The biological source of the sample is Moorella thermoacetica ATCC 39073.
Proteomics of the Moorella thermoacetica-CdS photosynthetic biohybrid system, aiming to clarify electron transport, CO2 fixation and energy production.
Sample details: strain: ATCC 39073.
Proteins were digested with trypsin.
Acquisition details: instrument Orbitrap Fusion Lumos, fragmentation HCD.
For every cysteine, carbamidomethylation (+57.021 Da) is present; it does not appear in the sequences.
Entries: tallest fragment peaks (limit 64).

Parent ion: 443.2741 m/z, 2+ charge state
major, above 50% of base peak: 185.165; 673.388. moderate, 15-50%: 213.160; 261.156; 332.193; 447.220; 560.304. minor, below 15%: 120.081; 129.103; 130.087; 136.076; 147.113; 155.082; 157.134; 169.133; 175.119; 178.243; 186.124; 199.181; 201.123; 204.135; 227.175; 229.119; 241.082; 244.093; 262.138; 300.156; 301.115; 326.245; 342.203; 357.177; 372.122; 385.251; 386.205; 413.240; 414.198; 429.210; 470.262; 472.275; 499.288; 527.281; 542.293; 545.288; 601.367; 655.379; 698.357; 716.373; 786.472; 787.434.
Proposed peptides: {"VILLDAGGK": "99%"}
Molecular formula: C40H72N10O12
Theoretical neutral mass: 884.5331 Da
Precursor error: +0.6 ppm
Share of listed intensity explained: 91%
Cleavages seen: 8 of 8
Neutral mass: 884.534 Da
Residues the ladder does not order: none
Peak annotations: 129.103 y1-H2O; 130.087 y1-NH3; 147.113 y1; 185.165 a2; 186.124 y2-H2O; 199.181 IL-CO internal; 201.123 LD-CO internal; 204.135 y2; 213.160 b2; 227.175 IL internal; 229.119 LD internal; 244.093 DAG internal; 261.156 y3; 300.156 LDA internal; 301.115 DAGG internal; 326.245 b3; 332.193 y4; 342.203 LLD internal; 357.177 LDAG internal; 413.240 LLDA internal; 429.210 y5-H2O; 447.220 y5; 542.293 y6-H2O; 560.304 y6; 655.379 y7-H2O; 673.388 y7; 786.472 y8